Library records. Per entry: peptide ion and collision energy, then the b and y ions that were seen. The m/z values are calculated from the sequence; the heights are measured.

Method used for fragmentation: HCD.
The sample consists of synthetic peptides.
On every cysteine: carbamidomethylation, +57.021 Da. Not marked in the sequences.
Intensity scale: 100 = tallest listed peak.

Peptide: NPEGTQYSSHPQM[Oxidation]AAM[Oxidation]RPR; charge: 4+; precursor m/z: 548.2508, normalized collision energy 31
* 175.119; 9 y1
* 212.103; 30 b2
* 272.172; 5 y2
* 341.146; 20 b3
* 363.848; 16 y9^3+
* 398.167; 11 b4
* 409.534; 10 y10^3+
* 432.713; 6 y7^2+
* 438.545; 6 y11^3+
* 467.556; 35 y12^3+
* 521.910; 68 y13^3+
* 545.268; 100 y9^2+
* 564.596; 20 y14^3+
* 598.279; 26 y15^3+
* 613.798; 25 y10^2+
* 617.286; 67 y16^3+
* 657.314; 32 y11^2+
* 660.300; 28 y17^3+
* 692.651; 10 y18^3+
* 700.830; 59 y12^2+
* 782.361; 58 y13^2+
* 846.391; 12 y14^2+
* 925.425; 8 y16^2+

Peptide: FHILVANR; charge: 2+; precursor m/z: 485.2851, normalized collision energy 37
* 175.119; 15 y1
* 285.135; 100 b2
* 289.162; 3 y2
* 360.199; 8 y3
* 398.219; 19 b3
* 411.751; 9 y7^2+
* 459.267; 18 y4
* 511.303; 1 b4
* 572.352; 67 y5
* 685.436; 72 y6
* 822.494; 2 y7

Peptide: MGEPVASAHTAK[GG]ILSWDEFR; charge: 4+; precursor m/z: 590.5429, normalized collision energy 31
* 175.119; 12 y1
* 189.069; 49 b2
* 318.112; 30 b3
* 322.187; 21 y2
* 376.672; 4 y5^2+
* 451.230; 19 y3
* 563.290; 14 y13^3+
* 566.257; 39 y4
* 681.353; 27 y17^3+
* 752.336; 42 y5
* 808.913; 16 y12^2+
* 839.368; 100 y6
* 844.431; 7 y13^2+
* 887.947; 10 y14^2+
* 923.466; 60 y15^2+
* 952.452; 64 y7
* 973.000; 30 y16^2+
* 1021.526; 21 y17^2+
* 1065.536; 20 y8
* 1307.674; 7 y9
* 1378.711; 6 y10
* 1479.759; 5 y11

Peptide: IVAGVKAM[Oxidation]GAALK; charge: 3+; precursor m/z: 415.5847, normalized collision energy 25
* 147.113; 4 y1
* 213.160; 13 b2
* 260.197; 2 y2
* 403.234; 6 y8^2+
* 452.768; 3 y9^2+
* 459.293; 1 y5
* 481.279; 12 y10^2+
* 516.797; 100 y11^2+
* 566.331; 22 y12^2+
* 606.328; 1 y6
* 677.365; 6 y7
* 805.460; 4 y8